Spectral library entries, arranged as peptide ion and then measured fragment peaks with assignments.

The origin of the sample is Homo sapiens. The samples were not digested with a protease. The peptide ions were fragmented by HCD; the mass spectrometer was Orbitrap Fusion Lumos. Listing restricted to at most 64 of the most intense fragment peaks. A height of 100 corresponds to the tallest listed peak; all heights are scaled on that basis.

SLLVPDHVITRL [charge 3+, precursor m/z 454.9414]
[
110.071 [5%] [immonium H],
120.081 [9%],
123.117 [1%],
128.107 [2%],
129.102 [7%],
132.102 [2%] [y1],
136.076 [2%],
159.092 [1%],
169.133 [1%],
173.128 [100%] [a2],
178.216 [2%],
185.092 [1%] [internal PD-CO],
185.165 [18%] [internal LV-CO],
195.076 [2%],
199.180 [2%] [internal LL-CO],
201.123 [25%] [b2],
209.140 [1%] [internal HV-CO],
213.087 [2%] [internal PD],
213.160 [4%] [internal LV],
227.175 [3%] [internal LL],
237.135 [3%] [internal HV],
253.093 [2%] [internal DH],
260.197 [5%],
283.140 [2%],
284.683 [1%],
313.193 [3%],
314.208 [6%] [b3],
332.135 [2%],
350.145 [8%] [internal PDH],
352.161 [1%] [internal DHV],
354.208 [1%],
369.734 [28%] [y6(2+)],
380.156 [2%],
389.250 [5%] [y3],
410.222 [3%],
419.232 [7%],
420.224 [1%],
421.219 [2%],
427.248 [7%] [y7(2+)],
430.207 [2%],
431.205 [2%],
432.240 [5%],
436.336 [2%],
444.774 [2%],
445.281 [4%],
448.220 [1%],
449.214 [5%] [internal VPDH],
466.769 [15%] [y8-H2O(2+)],
468.767 [1%],
475.774 [66%] [y8(2+)],
488.319 [2%],
502.335 [21%] [y4],
525.309 [15%] [y9(2+)],
560.340 [8%],
562.294 [2%] [internal PDHVI],
581.849 [2%] [y10(2+)],
601.403 [19%] [y5],
625.378 [1%],
707.409 [15%],
738.462 [15%] [y6],
837.459 [2%],
853.488 [8%] [y7],
933.522 [1%] [y8-NH3],
950.541 [32%] [y8]
]
Probability: 0.99

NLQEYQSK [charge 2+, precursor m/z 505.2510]
[
127.087 [4%],
129.102 [11%] [y1-H2O],
130.086 [2%] [y1-NH3],
131.118 [2%],
136.076 [6%] [immonium Y],
141.102 [4%],
147.113 [4%] [y1],
155.081 [2%],
155.118 [8%],
183.113 [15%],
187.144 [2%],
200.139 [100%] [a2],
201.123 [2%],
211.107 [2%] [b2-NH3],
216.134 [2%] [y2-H2O],
228.134 [19%] [b2],
234.145 [15%] [y2],
241.082 [2%],
242.150 [4%] [internal LQ],
245.161 [2%],
252.134 [2%],
258.109 [4%] [internal QE],
292.129 [5%] [internal YQ],
301.060 [2%],
322.140 [3%],
339.166 [2%] [b3-NH3],
344.192 [6%] [y3-H2O],
345.177 [7%] [y3-NH3],
356.193 [7%] [b3],
362.203 [10%] [y3],
382.682 [11%] [y6-H2O(2+)],
391.688 [2%] [y6(2+)],
399.186 [2%],
403.162 [4%] [internal QEY-H2O],
404.143 [3%],
421.172 [5%] [internal QEY],
439.716 [4%] [y7-NH3(2+)],
448.228 [3%] [y7(2+)],
453.222 [6%],
488.224 [4%],
511.292 [2%],
525.267 [26%] [y4],
531.220 [3%],
549.230 [2%] [internal QEYQ],
563.039 [2%],
563.287 [2%],
583.796 [2%],
584.048 [2%],
599.798 [2%],
622.316 [4%],
622.647 [2%],
636.302 [9%] [y5-H2O],
654.310 [44%] [y5],
746.348 [3%],
747.329 [6%],
748.314 [3%],
764.357 [19%] [y6-H2O],
765.342 [53%] [y6-NH3],
782.368 [79%] [y6],
886.367 [2%],
887.431 [3%],
888.414 [4%],
895.452 [4%] [y7],
905.436 [49%]
]
Probability: 0.99

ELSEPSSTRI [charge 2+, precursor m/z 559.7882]
[
110.071 [1%],
129.102 [2%],
136.076 [1%],
171.077 [1%] [internal ST-H2O],
189.087 [3%] [internal ST],
197.129 [6%],
199.071 [11%] [internal SE-H2O],
201.123 [1%] [internal LS],
215.139 [28%] [a2],
217.082 [11%] [internal SE],
225.123 [6%] [b2-H2O],
243.134 [9%] [b2],
244.092 [2%],
263.106 [1%],
274.145 [1%],
284.161 [2%],
288.203 [1%] [y2],
294.145 [4%],
297.156 [1%],
312.155 [11%] [b3-H2O],
315.202 [1%],
325.151 [1%],
330.166 [3%] [b3],
330.687 [24%] [y6(2+)],
343.161 [3%],
389.250 [2%] [y3],
395.191 [2%],
413.203 [1%],
423.187 [6%],
428.286 [1%],
429.719 [2%] [y8-H2O(2+)],
441.198 [3%] [b4-H2O],
442.238 [1%],
457.731 [1%],
459.208 [1%] [b4],
476.283 [4%] [y4],
486.765 [2%],
514.752 [1%],
515.247 [2%],
529.273 [2%] [internal PSSTR],
547.284 [4%],
551.787 [1%],
563.315 [8%] [y5],
642.357 [2%] [y6-H2O],
643.341 [3%] [y6-NH3],
660.368 [100%] [y6],
712.394 [1%],
763.358 [2%],
771.400 [3%] [y7-H2O],
777.397 [1%],
789.410 [10%] [y7],
858.431 [2%] [y8-H2O],
875.456 [1%],
876.442 [46%] [y8],
914.454 [2%]
]
Probability: 0.99

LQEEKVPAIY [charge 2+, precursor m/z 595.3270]
[
110.071 [7%],
120.081 [12%],
129.102 [35%],
131.118 [27%],
136.076 [30%] [immonium Y],
165.055 [24%],
169.097 [16%] [internal PA],
178.218 [6%],
182.081 [61%] [y1],
188.071 [9%],
199.180 [8%],
201.124 [6%],
205.097 [7%],
208.097 [5%],
225.123 [25%] [b2-NH3],
226.118 [8%],
240.134 [6%],
242.150 [47%] [b2],
258.109 [9%] [internal QE],
282.181 [15%] [internal PAI],
295.165 [26%] [y2],
344.201 [5%],
371.193 [9%] [b3],
387.188 [11%] [internal EEK],
434.249 [10%],
439.243 [6%] [b8-H2O(2+)],
448.249 [10%] [b8(2+)],
455.257 [6%],
463.255 [39%] [y4],
468.245 [10%],
486.256 [30%] [internal EEKV],
490.795 [10%],
500.237 [6%] [b4],
509.345 [7%],
529.781 [9%] [y9-H2O(2+)],
586.850 [5%],
597.291 [7%],
628.329 [12%] [b5],
654.347 [7%],
690.358 [5%],
690.421 [6%] [y6],
709.391 [14%] [b6-H2O],
727.399 [56%] [b6],
739.436 [6%],
749.425 [10%],
762.394 [12%],
765.376 [8%],
767.432 [21%],
779.395 [6%],
782.424 [5%],
796.421 [8%],
819.399 [6%],
819.475 [8%],
824.454 [6%] [b7],
860.453 [5%],
867.491 [8%] [a8],
877.482 [6%] [b8-H2O],
878.466 [13%] [b8-NH3],
895.489 [100%] [b8],
909.503 [8%],
932.482 [5%],
948.503 [32%] [y8],
1008.573 [36%] [b9],
1059.537 [8%] [y9-NH3]
]
Probability: 0.99

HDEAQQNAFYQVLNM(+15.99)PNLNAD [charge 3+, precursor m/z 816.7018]
[
110.071 [13%] [immonium H],
112.050 [23%],
120.081 [59%] [immonium F],
129.102 [49%],
134.045 [12%] [y1],
136.062 [28%],
136.076 [77%] [immonium Y],
152.057 [71%],
155.081 [15%],
158.092 [11%] [internal NA-CO],
171.076 [17%],
178.217 [11%],
186.087 [13%] [internal NA],
205.082 [20%] [y2],
212.103 [19%] [internal PN],
215.139 [18%],
226.118 [16%],
228.134 [24%] [internal QV],
229.155 [51%],
253.093 [13%] [b2],
253.118 [11%],
262.085 [14%] [internal NM(+15.99)],
263.139 [14%],
283.143 [12%],
292.129 [29%] [internal YQ],
312.049 [20%],
325.187 [14%] [internal PNL],
330.059 [15%],
412.170 [25%] [b7(2+)],
439.199 [13%] [internal FYQ],
439.230 [22%] [internal PNLN],
447.689 [82%] [b8(2+)],
453.174 [13%] [b4],
510.265 [15%] [internal PNLNA],
581.233 [25%] [b5],
626.278 [21%] [y6-NH3],
643.304 [31%] [y6],
709.290 [16%] [b6],
716.323 [20%] [b12(2+)],
729.787 [11%],
747.358 [15%],
780.773 [19%],
782.759 [13%],
798.787 [65%],
800.765 [13%],
823.331 [29%] [b7],
842.080 [11%],
894.369 [92%] [b8],
903.903 [12%],
941.452 [12%],
1012.499 [11%],
1017.495 [12%],
1019.507 [14%],
1024.414 [21%] [b9-NH3],
1041.438 [100%] [b9],
1043.534 [12%],
1053.044 [11%],
1053.538 [20%],
1109.577 [15%],
1110.077 [23%],
1204.492 [28%] [b10],
1205.512 [16%],
1332.554 [31%] [b11],
1431.622 [11%] [b12]
]
Probability: 0.99